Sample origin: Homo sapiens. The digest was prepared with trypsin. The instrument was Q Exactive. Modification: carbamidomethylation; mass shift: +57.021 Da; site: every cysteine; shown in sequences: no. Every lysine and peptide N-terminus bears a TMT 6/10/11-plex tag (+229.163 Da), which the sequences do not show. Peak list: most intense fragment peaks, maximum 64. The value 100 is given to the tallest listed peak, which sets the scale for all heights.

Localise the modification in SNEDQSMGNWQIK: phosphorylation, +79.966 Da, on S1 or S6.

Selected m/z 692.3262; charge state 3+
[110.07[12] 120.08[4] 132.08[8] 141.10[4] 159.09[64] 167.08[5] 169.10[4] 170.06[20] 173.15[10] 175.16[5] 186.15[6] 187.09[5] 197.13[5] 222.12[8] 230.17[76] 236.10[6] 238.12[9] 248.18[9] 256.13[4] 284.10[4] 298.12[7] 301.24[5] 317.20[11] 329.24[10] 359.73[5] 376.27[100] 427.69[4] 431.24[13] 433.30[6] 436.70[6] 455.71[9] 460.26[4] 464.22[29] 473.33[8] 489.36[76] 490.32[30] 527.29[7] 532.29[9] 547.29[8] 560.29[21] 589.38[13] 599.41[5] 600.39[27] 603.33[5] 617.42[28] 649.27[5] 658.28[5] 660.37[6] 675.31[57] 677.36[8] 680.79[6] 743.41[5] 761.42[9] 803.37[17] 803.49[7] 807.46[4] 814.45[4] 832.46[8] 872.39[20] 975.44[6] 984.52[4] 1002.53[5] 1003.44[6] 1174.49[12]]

The modified site is S6, giving SNEDQS[+79.9663]MGNWQIK. The modification must be on S6, not on S1, to fit b3 at 560.29, b4 at 675.31 and b5 at 803.37.

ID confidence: 0.99
Assignments: 376.27: y1; 489.36: y2; 230.17: cleaved tag; 159.09: imm. W; 675.31: b4; 617.42: y3; 600.39: y3-NH3; 560.29: b3; 872.39: b6-H3PO4; 803.37: b5; 431.24: b2; 1174.49: b9-H3PO4; 317.20: b1; 532.29: a3; 803.49: y4; 1003.44: b7-H3PO4; 599.41: y3-H2O; 658.28: b4-NH3